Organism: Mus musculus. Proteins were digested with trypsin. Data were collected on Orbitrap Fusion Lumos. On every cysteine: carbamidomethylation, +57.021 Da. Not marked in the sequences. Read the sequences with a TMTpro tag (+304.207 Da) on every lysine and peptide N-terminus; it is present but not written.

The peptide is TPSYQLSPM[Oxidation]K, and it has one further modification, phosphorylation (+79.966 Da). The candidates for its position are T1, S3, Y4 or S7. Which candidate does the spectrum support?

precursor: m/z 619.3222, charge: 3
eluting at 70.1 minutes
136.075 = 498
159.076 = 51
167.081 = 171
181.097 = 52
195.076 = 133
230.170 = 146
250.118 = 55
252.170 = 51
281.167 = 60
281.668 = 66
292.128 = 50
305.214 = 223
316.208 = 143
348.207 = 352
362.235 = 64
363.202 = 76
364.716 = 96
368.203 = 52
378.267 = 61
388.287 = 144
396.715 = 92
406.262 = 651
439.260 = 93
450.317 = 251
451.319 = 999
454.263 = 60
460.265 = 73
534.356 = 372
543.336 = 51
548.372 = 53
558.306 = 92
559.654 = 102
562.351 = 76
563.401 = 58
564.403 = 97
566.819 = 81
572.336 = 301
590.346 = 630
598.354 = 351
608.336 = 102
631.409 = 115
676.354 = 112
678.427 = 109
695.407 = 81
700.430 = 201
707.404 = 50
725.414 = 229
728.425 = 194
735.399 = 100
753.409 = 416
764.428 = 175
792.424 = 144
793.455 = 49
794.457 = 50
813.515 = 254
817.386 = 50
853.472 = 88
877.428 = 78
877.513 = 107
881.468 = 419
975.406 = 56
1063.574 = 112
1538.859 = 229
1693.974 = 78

TPSYQLS[Phospho]PM[Oxidation]K, with S7 as the site. The ion evidence from b(4)+ at 753.409 and b(5)+ at 881.468 matches a modified S7 and not a modification on Y4. Looking at b(3)+ at 590.346, b(4)+ at 753.409 and b(5)+ at 881.468, the match is with S7, not with S3. The ions b(1)+ at 406.262, b(3)+ at 590.346 and b(5)+ at 881.468 fit S7 and not T1.

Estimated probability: 99%
Fragment matches:
mz,ion
451.319,y(1)+
598.354,y(2)+
695.407,y(3)+
348.207,y(3)++
406.262,b(1)+
590.346,b(3)+
753.409,b(4)+
881.468,b(5)+
534.356,y(2)-CH4SO+
631.409,y(3)-CH4SO+
316.208,y(3)-CH4SO++
764.428,y(4)-H3PO4+
877.513,y(5)-H3PO4+
439.260,y(5)-H3PO4++
572.336,b(3)-H2O+
735.399,b(4)-H2O+
1063.574,b(7)-H3PO4+
378.267,a(1)+
562.351,a(3)+
725.414,a(4)+
853.472,a(5)+
292.128,internal YQ
136.075,imm. Y
305.214,intact tag